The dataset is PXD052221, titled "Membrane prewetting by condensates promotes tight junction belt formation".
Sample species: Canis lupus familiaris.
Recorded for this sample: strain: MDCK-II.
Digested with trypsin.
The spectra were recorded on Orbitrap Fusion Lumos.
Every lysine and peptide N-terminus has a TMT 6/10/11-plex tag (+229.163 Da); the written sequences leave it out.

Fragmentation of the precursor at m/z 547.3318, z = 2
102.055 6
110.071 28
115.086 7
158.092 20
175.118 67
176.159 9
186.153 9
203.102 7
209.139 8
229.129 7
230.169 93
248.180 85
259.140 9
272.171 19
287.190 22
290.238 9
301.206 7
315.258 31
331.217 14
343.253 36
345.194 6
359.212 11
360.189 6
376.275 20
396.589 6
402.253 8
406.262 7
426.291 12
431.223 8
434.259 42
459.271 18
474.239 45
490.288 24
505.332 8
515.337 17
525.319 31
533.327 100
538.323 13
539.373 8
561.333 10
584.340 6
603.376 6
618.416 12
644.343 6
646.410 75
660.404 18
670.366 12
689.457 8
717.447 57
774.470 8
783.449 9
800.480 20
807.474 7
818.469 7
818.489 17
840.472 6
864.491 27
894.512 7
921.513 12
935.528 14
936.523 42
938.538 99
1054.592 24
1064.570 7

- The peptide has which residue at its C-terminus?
  R (arginine).

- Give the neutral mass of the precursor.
  Evaluating 2 × (m/z − 1.00728) gives 1092.649 Da.

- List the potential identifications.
  GFVIATTR, 99%

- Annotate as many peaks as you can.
  158.09 = y1-NH3, 175.12 = y1, 230.17 = tag ion, 259.14 = y2-NH3, 287.19 = b1, 360.19 = y3-NH3, 406.26 = a2, 431.22 = y4-NH3, 434.26 = b2, 505.33 = a3, 533.33 = b3, 538.32 = precursor-H2O 2+, 561.33 = y5, 618.42 = a4, 646.41 = b4, 660.40 = y6, 689.46 = a5, 717.45 = b5, 800.48 = b6-H2O, 807.47 = y7, 818.49 = b6

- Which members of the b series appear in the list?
  b1, b2, b3, b4, b5 and b6.

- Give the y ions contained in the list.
  y1, y5, y6 and y7.